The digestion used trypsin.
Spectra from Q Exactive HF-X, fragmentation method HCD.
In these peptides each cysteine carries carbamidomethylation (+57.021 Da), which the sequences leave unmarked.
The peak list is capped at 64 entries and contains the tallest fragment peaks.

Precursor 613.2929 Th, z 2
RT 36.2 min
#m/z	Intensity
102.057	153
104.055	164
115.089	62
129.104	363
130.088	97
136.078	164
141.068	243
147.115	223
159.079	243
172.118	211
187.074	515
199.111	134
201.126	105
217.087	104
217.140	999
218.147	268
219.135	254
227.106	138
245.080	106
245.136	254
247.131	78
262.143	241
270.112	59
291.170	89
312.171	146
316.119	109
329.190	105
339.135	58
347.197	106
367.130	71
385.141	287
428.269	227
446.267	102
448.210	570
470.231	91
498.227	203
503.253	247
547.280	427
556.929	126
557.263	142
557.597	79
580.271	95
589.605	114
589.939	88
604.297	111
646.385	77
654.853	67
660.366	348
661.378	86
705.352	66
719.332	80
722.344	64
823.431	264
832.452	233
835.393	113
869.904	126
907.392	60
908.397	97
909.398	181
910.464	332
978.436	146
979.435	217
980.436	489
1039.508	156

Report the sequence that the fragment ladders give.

The precursor is at m/z 613.2929, its charge is 2+, and its neutral mass is 1224.571 Da.

y series, C-terminal residue first, counted from water plus a proton (19.018):
y1 147.115: +128.097 = K
y2 262.143: +115.028 = D
y? 448.210: +186.067 = a mass that would fit W, or A + D, or E + G
y? 547.280: +99.070 = V
y? 660.366: +113.086 = L/I
y? 823.431: +163.065 = Y
y? 910.464: +87.033 = S
y? 1039.508: +129.044 = E
MH+ exceeds the last y ion by 186.07, corresponding to a mass that would fit W, or A + D, or E + G

b ions in order from the N-terminus, measured from a proton (1.007):
b? 187.074: +186.067 = a mass that would fit W, or A + D, or E + G
b? 316.119: +129.045 = E
b? 835.393: +519.274 = an unassigned stretch
Mass difference, last b ion to MH+ minus H2O: 372.17 = maybe W + W

Between the cleavages of b 835.393 and y 448.210, by the precursor mass: 57.02 = G
Between the cleavages of b 835.393 and y 262.143, by the precursor mass: 129.05 = E

Result: [gap 186.067]ESYLVGEDK, incomplete where a mass is shown. Mass does not tell L from I, so L stands for either.

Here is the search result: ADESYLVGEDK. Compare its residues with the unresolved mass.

The gap of 186.067 is AD, calculated 186.064.
The peptide's calculated mass is 1224.551 Da.

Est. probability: 0.99
Matched peaks:
- 102.057: imm(E)
- 129.104: y(1)-H2O
- 130.088: y(1)-NH3
- 136.078: imm(Y)
- 147.115: y(1)
- 159.079: a(2)
- 187.074: b(2)
- 262.143: y(2)
- 316.119: b(3)
- 385.141: b(4)-H2O
- 448.210: y(4)
- 547.280: y(5)
- 660.366: y(6)
- 823.431: y(7)
- 835.393: b(8)
- 910.464: y(8)
- 1039.508: y(9)
Probable second peptide in the scan: MIAGMDTPDSGK/2 at m/z 611.78, with b(2) 245.136, y(3) 291.170, y(5) 503.253, y(7) 719.332, y(9) 907.392, y(10) 978.436